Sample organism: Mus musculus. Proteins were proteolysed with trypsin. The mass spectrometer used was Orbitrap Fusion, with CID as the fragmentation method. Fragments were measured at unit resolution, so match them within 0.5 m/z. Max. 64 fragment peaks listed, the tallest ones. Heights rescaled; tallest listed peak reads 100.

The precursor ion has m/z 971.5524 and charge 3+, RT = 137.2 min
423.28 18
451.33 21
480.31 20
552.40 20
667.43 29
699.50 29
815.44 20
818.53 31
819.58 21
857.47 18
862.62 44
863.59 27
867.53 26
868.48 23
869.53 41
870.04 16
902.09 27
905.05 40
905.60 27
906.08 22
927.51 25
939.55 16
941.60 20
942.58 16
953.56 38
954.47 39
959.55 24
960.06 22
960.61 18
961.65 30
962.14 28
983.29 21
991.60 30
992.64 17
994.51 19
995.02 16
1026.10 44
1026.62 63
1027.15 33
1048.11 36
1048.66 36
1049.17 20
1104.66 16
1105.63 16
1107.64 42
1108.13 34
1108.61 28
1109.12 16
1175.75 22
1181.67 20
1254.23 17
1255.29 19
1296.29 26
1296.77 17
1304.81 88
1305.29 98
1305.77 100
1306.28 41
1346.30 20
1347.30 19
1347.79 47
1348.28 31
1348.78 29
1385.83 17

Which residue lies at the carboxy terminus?
Lysine (K).

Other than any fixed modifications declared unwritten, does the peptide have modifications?
Yes, this peptide carries an iTRAQ 8-plex tag on the N-terminus, an iTRAQ 8-plex tag on K6 and an iTRAQ 8-plex tag on K17.

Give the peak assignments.
y1	451.33
y2	552.40
y3	699.50
y4	862.62
y5	991.60
y6	1104.66
y7	1175.75
y8	1304.81
y12(2+)	1048.11
y16(2+)	1254.23
b5	818.53
b10(2+)	869.53
b11(2+)	905.05
b12(2+)	961.65
b13(2+)	1026.10
b14(2+)	1107.64
b5 iso1	819.58
y4 iso1	863.59
y5 iso1	992.64

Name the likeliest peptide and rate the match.
- (itraq8)-TLALDK(itraq8)TEQEALEYFTK(itraq8) - almost certain

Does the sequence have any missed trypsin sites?
1, namely after K6.

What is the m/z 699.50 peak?
The ion y3 gives the peak at m/z 699.50; it corresponds to the last 3 residues (FTK), charge 1+.